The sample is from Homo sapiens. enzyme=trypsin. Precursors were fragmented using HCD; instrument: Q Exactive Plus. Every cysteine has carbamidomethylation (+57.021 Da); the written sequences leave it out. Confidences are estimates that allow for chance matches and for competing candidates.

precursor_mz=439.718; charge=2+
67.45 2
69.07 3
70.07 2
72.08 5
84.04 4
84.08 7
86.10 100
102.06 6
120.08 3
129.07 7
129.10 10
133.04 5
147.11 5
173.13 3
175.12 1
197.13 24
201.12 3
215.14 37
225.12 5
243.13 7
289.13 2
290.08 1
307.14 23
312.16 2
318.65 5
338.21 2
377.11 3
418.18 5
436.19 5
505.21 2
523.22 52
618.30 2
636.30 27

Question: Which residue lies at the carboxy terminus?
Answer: Lysine, K.

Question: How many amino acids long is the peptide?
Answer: Residues: 7.

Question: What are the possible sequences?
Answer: EIISECK
Estimated probability: 0.99

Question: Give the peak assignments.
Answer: 86.10 (immonium L/I), 523.22 (y(4)), 215.14 (a(2)), 636.30 (y(5)), 307.14 (y(2)), 129.10 (y(1)-18), 243.13 (b(2)), 84.08 (immonium K-17), 102.06 (a(1)), 318.65 (y(5)(2+)), 225.12 (b(2)-18), 418.18 (y(3)-18), 133.04 (immonium C(cam)), 436.19 (y(3)), 147.11 (y(1)), 84.04 (immonium E-18), 377.11 (int. SEC), 201.12 (int. IS), 173.13 (int. IS-28), 505.21 (y(4)-18), 289.13 (y(2)-18), 618.30 (y(5)-18), 338.21 (b(3)-18), 290.08 (int. EC)